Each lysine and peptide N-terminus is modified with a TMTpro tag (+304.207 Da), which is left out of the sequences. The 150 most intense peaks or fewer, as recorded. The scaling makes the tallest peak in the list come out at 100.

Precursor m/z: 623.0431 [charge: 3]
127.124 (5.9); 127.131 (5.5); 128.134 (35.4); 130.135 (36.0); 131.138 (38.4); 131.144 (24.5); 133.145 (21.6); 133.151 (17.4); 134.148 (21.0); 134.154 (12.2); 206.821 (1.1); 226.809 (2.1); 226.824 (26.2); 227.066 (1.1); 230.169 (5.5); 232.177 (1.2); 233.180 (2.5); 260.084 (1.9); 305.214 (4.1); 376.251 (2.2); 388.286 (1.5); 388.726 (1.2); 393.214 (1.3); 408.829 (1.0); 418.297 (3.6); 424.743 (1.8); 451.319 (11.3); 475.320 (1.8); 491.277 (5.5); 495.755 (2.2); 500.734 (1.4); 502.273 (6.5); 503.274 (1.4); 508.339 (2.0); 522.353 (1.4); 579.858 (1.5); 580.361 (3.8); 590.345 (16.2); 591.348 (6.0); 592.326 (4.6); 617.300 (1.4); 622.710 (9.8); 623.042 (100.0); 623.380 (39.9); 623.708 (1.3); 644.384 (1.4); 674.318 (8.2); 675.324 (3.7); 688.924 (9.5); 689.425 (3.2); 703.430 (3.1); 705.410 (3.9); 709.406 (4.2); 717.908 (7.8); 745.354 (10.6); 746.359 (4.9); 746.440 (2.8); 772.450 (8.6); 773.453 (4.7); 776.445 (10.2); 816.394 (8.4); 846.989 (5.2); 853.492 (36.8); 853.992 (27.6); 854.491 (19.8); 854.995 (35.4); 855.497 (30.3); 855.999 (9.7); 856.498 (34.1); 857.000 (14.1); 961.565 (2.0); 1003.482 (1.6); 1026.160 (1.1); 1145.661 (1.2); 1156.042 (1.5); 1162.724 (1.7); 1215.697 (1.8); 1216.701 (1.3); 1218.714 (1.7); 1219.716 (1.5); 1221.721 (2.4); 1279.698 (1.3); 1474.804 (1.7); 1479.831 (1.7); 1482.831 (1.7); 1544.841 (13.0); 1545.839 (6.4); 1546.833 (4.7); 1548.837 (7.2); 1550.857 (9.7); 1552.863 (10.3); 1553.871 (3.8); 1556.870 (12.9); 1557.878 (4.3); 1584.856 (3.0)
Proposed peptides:
1) ADTLAILREEK (almost certain)
PTMs: only the fixed ones | Molecular formula: C70[13C]14H145N17[15N]4O25 | Monoisotopic mass: 1866.1072 Da | Error: +0.2 ppm | Explained intensity: 48%
Assigned peaks: {"451.319": "y(1)+ +K", "580.361": "y(2)+ +E", "709.406": "y(3)+ +E", "688.924": "y(9)++", "746.440": "y(10)++ +D", "376.251": "b(1)+ +A", "491.277": "b(2)+ +D", "592.326": "b(3)+ +T", "705.410": "b(4)+ +L", "776.445": "b(5)+ +A", "579.858": "b(8)++ +ILR", "644.384": "b(9)++ +E", "424.743": "y(4)-NH3++", "961.565": "y(5)-NH3+", "623.042": "precursor+++", "305.214": "whole tag", "127.124": "reporter", "127.131": "reporter", "128.134": "reporter", "130.135": "reporter", "131.138": "reporter", "131.144": "reporter", "133.145": "reporter", "133.151": "reporter", "134.148": "reporter", "134.154": "reporter", "623.380": "precursor+++ iso1", "689.425": "y(9)++ iso1"}

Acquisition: The proteins were cleaved with trypsin. Spectra were acquired on Orbitrap Fusion Lumos.